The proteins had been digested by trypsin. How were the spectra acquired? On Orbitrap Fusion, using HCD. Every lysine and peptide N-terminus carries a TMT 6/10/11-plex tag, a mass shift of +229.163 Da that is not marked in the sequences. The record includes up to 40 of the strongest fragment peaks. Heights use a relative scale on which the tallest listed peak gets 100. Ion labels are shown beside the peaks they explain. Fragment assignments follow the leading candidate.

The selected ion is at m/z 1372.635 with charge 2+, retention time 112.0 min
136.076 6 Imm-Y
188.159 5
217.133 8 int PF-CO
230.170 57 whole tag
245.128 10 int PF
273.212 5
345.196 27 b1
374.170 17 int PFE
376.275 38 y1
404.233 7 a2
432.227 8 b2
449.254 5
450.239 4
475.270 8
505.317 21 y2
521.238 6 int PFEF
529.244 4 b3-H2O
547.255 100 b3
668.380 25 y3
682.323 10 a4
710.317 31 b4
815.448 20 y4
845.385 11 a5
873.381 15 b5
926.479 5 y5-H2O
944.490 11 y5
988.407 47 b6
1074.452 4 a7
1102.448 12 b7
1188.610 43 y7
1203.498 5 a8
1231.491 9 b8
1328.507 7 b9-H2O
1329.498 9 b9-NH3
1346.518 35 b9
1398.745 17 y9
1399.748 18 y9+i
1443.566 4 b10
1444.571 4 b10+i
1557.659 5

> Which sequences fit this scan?
DSDYYDNEDPLPFEFYEK
Match probability: 99%
Other candidates: none close

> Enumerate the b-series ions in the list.
b1, b2, b3, b4, b5, b6, b7, b8, b9 and b10.

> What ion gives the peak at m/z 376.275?
m/z 376.275 is identified as y1, representing the last residue (K), charge 1+.

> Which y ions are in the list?
y1, y2, y3, y4, y5, y7 and y9.

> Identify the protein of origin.
Endonuclease G inhibitor, isoform A (EndoGI, Q9V3V9), residues 328 to 345.